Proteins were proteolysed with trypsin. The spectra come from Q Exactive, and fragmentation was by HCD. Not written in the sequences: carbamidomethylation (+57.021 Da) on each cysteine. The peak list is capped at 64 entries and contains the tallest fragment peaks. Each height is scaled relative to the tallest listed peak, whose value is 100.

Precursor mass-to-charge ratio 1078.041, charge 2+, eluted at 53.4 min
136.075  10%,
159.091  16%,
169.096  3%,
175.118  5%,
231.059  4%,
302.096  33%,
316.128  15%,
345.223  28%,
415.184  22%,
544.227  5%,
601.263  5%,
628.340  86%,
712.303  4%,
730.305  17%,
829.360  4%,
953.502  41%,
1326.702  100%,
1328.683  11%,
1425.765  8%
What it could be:
1. DDALWEVPYLPIDPADIGR | 99%
Mods: none
Formula: C99H147N23O31
Theoretical neutral mass: 2154.0633 Da
Bond coverage: 10 of 18
Neutral mass: 2154.067 Da
Order not shown by the fragments: P8-L10, P11-D13, P14-D16, I17-G18
Fragment annotation:
136.075,imm(Y)
159.091,imm(W)
169.096,internal PA
175.118,y1+
231.059,b2+
302.096,b3+
316.128,internal WE
345.223,y3+
415.184,b4+
601.263,b5+
628.340,y6+
712.303,b6-H2O+
730.305,b6+
829.360,b7+
953.502,y9+
1326.702,y12+
1425.765,y13+